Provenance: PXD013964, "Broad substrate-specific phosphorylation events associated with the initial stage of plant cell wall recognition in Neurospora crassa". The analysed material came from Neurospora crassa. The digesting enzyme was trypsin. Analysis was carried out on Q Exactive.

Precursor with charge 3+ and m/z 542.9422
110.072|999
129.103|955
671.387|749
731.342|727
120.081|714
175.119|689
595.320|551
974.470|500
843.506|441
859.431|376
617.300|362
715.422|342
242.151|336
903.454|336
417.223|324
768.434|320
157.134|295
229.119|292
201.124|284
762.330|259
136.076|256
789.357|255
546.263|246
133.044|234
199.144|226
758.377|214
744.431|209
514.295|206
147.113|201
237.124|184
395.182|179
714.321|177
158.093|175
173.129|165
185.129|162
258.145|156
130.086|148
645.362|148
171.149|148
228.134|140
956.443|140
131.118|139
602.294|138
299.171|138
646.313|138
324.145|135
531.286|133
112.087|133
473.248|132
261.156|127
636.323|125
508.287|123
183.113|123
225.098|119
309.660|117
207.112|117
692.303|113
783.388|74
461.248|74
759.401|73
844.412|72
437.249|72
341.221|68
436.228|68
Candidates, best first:
  KPWHSFINAENQR (prob. 99%)
Modifications: none
Formula: C73H107N23O20
Error: -0.9 ppm
Bonds covered: 7 of 12
Protein match: Casein kinase II subunit alpha (cka, Q8TG13)
Protein positions: 272-284
Protein's organism: Neurospora crassa
Stretches of unproven order: K1-S5, N11-Q12
Ion assignments: 110.072 -> immonium H; 731.342 -> y6; 120.081 -> immonium F; 175.119 -> y1; 974.470 -> y8-NH3; 617.300 -> y5; 417.223 -> y3; 546.263 -> y4; 714.321 -> y6-NH3; 158.093 -> y1-NH3; 299.171 -> int(INA); 531.286 -> b4-H2O; 112.087 -> immonium R-NH3; 636.323 -> b5; 309.660 -> b5-H2O²⁺; 783.388 -> b6